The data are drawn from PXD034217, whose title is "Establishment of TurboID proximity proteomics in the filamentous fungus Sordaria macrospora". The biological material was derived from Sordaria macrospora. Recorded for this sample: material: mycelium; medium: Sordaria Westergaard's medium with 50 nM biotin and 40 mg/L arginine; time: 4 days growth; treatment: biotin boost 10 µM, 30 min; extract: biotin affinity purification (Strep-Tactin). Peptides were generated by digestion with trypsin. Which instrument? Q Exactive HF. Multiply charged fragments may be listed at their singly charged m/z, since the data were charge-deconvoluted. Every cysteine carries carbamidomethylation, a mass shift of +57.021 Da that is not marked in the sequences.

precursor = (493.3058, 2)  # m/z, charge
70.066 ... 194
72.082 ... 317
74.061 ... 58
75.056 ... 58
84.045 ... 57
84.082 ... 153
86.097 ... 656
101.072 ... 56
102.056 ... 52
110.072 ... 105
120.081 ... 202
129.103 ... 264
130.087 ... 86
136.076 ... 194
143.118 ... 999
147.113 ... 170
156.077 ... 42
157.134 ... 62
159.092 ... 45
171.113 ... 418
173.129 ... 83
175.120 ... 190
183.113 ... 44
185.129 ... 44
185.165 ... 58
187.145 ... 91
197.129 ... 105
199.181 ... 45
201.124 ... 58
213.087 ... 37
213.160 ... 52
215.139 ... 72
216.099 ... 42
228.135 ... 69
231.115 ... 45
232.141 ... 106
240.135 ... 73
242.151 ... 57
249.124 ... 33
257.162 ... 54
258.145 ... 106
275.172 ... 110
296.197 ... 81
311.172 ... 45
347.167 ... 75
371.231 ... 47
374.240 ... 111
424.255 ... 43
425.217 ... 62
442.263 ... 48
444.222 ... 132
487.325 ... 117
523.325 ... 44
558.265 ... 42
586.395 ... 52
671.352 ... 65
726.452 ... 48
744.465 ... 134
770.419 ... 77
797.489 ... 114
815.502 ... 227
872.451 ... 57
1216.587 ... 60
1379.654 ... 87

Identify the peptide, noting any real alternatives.
GIAGTVLVQK
Match probability: 0.99

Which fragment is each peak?
ion	m/z
y1	147.113
y2	275.172
y3	374.240
y4	487.325
y5	586.395
y7	744.465
y8	815.502
b2	171.113
b3	242.151
y1-H2O	129.103
y1-NH3	130.087
y2-H2O	257.162
y2-NH3	258.145
y7-H2O	726.452
y8-H2O	797.489
a2	143.118
IA-CO internal	157.134
TV-CO internal	173.129
TV-H2O internal	183.113
IA internal	185.129
VL-CO internal	185.165
TV internal	201.124
VL internal	213.160
VQ internal	228.135
GTVL internal	371.231
immonium V	72.082
immonium T	74.061
immonium Q-NH3	84.045
immonium K-NH3	84.082
immonium L/I	86.097
immonium Q	101.072

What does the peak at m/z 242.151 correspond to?
What appears at m/z 242.151 is b3, namely the first 3 residues (GIA), charge 1+.

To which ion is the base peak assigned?
Peak at m/z 143.118, assigned a2: the first 2 residues (GI), charge 1+, minus CO.

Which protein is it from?
Dihydroxyacetone kinase (SMACR_02626, A0A8S9A4M4), residues 176 to 185.

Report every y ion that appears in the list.
y1, y2, y3, y4, y5, y7 and y8.